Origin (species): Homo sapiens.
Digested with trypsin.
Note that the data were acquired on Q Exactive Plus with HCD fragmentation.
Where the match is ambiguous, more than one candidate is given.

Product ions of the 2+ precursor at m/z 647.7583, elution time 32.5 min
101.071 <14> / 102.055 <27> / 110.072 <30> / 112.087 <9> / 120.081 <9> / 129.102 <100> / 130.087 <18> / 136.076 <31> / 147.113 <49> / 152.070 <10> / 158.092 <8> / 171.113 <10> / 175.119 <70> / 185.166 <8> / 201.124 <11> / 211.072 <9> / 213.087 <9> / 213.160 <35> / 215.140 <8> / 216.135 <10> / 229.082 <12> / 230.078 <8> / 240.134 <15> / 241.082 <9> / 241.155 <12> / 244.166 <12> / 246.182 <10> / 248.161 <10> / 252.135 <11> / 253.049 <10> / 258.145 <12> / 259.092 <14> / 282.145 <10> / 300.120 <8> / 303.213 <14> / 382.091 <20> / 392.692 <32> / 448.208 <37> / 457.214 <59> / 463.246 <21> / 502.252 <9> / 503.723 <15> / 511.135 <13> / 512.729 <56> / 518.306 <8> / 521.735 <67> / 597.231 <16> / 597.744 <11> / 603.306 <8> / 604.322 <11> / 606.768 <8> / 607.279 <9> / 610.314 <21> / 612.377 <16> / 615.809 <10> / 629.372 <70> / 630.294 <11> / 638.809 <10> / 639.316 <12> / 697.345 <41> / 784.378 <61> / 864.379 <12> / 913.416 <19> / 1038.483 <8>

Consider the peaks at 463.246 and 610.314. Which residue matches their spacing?
The interval measures 147.068 and matches phenylalanine (F), residue mass 147.068.

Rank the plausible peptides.
TC[Trioxidation]EESSFC[Carbamidomethyl]KR
Estimated probability: 0.90

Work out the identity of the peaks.
102.055: immonium E, 112.087: immonium R-NH3, 120.081: immonium F, 158.092: y1-NH3, 175.119: y1, 241.082: internal EE-H2O, 253.049: b2, 259.092: internal EE, 303.213: y2, 382.091: b3, 392.692: y6²⁺, 448.208: y7-H2O²⁺, 457.214: y7²⁺, 463.246: y3, 511.135: b4, 512.729: y8-H2O²⁺, 521.735: y8²⁺, 597.231: y9²⁺, 610.314: y4, 697.345: y5, 784.378: y6, 913.416: y7

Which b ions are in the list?
b2, b3 and b4.

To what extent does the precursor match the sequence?
From the calculated m/z, 647.7556, an error of +4.2 ppm follows.

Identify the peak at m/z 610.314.
m/z 610.314 is assigned as y4, that is, the last 4 residues (FCKR), charge 1+.

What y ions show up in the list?
y1, y2, y3, y4, y5, y6, y7, y8 and y9.